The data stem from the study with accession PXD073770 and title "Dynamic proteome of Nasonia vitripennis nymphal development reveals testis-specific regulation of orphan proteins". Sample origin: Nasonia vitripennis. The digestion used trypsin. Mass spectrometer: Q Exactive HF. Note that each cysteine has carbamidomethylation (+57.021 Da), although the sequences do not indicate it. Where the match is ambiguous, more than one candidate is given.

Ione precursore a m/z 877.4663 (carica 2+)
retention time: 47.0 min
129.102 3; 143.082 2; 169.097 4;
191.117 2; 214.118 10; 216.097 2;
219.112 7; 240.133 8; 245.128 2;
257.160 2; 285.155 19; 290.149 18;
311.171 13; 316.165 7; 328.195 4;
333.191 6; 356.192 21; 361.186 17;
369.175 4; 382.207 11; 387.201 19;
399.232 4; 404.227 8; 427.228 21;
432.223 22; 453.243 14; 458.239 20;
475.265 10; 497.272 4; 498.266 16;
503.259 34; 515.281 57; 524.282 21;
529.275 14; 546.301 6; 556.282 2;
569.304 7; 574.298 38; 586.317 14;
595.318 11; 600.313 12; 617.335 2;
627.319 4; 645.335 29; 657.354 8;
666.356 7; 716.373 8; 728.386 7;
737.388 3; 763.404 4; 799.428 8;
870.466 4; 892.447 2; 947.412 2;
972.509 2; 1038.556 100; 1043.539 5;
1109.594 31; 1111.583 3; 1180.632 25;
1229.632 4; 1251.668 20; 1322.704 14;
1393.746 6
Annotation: 515.281 [y5+], 586.317 [y6+], 657.354 [y7+], 728.386 [y8+], 799.428 [y9+], 870.466 [y10+], 1038.556 [y12+], 1109.594 [y13+], 1180.632 [y14+], 1251.668 [y15+], 1322.704 [y16+], 1393.746 [y17+], 219.112 [b2+], 290.149 [b3+], 361.186 [b4+], 432.223 [b5+], 503.259 [b6+], 574.298 [b7+], 645.335 [b8+], 716.373 [b9+], 129.102 [y1-H2O+], 497.272 [y5-H2O+], 427.228 [y10-NH3++], 617.335 [y15-H2O++], 556.282 [b7-H2O+], 627.319 [b8-H2O+], 191.117 [a2+], 333.191 [a4+], 404.227 [a5+], 475.265 [a6+], 546.301 [a7+], 143.082 [int(AA)], 169.097 [int(AP)], 214.118 [int(AAA)], 240.133 [int(AAP)], 285.155 [int(AAAA)], 311.171 [int(AAAP)], 369.175 [int(PAAE)], 382.207 [int(PAAAA)], 453.243 [int(PAAAAA)]
Assignment: FAAAAAAAAPAAAAAAPAAEK
Estimated probability: 99%
Chemical formula: C78H124N22O24; Calculated monoisotopic mass: 1752.9159 Da; Intensity explained: 76%; Bonds covered: 14 of 20; Neutral mass: 1752.918 Da; Order not fixed by the main ion series: F1-A2, P10-A11, P17-K21